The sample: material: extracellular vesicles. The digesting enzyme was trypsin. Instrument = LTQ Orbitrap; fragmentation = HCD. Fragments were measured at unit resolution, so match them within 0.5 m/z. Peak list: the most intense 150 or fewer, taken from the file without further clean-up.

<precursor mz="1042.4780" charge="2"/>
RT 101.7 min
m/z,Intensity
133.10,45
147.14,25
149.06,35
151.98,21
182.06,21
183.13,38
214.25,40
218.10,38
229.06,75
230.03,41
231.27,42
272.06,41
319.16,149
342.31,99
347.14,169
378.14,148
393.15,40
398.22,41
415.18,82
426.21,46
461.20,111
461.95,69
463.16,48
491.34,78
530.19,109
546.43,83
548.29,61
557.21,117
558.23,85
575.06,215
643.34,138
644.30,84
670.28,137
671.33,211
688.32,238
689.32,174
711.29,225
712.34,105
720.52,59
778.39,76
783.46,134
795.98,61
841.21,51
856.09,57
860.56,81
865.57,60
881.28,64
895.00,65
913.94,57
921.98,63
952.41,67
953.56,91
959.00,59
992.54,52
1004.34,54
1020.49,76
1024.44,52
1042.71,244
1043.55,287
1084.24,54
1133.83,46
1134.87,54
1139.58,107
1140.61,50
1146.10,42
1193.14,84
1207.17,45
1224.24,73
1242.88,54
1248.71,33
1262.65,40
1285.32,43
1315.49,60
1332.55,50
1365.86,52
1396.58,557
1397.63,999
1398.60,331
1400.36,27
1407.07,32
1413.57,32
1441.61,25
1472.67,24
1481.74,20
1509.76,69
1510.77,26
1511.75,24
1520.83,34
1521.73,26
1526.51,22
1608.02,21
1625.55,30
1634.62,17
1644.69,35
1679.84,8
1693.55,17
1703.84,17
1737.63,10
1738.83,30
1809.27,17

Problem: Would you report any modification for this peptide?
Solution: Yes. Mods: carbamidomethylation on C1, carbamidomethylation on C7 and carbamidomethylation on C15.

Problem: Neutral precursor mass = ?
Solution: From (m/z − 1.00728) × 2 we get 2082.941 Da.

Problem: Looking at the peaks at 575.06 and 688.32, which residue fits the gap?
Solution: The gap is 113.26, which matches leucine or isoleucine (L/I), residue mass 113.08.

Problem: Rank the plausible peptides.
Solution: C(+57.02)WNNLPC(+57.02)SVELGYIC(+57.02)AK (99%)

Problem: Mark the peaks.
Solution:
- 133.10: a1
- 147.14: y1
- 218.10: y2
- 319.16: a2
- 347.14: b2
- 378.14: y3
- 461.20: b3
- 491.34: y4
- 557.21: b4-H2O
- 575.06: b4
- 670.28: b5-H2O
- 671.33: b5-NH3
- 688.32: b5
- 711.29: y6
- 712.34: y6 M+1
- 860.56: y15-H2O 2+
- 953.56: y8
- 1139.58: y10
- 1140.61: y10 M+1
- 1396.58: y12
- 1413.57: b12-NH3
- 1509.76: y13
- 1510.77: y13 M+1

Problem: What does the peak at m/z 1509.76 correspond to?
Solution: It is y13 at m/z 1509.76: the last 13 residues (LPCSVELGYICAK), charge 1+.

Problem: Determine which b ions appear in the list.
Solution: b2, b3, b4 and b5.